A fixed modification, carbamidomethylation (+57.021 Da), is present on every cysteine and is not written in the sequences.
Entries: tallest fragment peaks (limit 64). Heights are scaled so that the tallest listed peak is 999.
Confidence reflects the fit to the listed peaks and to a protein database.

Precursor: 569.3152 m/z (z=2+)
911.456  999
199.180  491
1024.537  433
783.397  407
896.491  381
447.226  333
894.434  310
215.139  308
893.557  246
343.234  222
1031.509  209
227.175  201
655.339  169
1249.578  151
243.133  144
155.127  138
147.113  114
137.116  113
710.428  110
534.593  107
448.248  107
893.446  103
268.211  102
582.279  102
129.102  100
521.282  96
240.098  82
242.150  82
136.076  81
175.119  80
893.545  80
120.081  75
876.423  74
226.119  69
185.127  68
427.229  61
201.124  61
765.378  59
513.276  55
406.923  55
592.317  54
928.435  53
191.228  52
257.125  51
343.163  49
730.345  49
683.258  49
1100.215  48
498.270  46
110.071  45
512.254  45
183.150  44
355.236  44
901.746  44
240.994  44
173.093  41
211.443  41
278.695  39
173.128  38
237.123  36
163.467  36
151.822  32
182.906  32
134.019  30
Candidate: LLQQEEEIK(+8)
Confidence: near certain, 99%
PTMs: a heavy SILAC label on K9
Chemical formula: C43[13C]6H84N10[15N]2O18
Theoretical neutral mass: 1136.6169 Da
Precursor mass error: -0.9 ppm
Measured neutral mass: 1136.616 Da
Peak identities: 137.116 = y1-H2O+; 155.127 = y1+; 199.180 = a2+; 215.139 = int(EI-CO); 227.175 = b2+; 242.150 = int(LQ); 243.133 = int(EI); 257.125 = int(QQ); 268.211 = y2+; 355.236 = b3+; 447.226 = y7-H2O++; 655.339 = y5+; 783.397 = y6+; 893.446 = y7-H2O+; 894.434 = y7-NH3+; 911.456 = y7+; 1024.537 = y8+

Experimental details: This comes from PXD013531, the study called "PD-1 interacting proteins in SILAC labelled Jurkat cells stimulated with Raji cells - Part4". Sample source (organism): Homo sapiens. Experimental condition: strain: Jurkat T cells with heavy-labelled Raji B cells; material: PD-1-OST affinity-purified complexes from cell lysate; extract: Strep-Tactin affinity purification. Peptides were generated by digestion with trypsin. Acquisition was done on Orbitrap Fusion Lumos. Charge deconvolution was applied to those fragments whose charge was readable.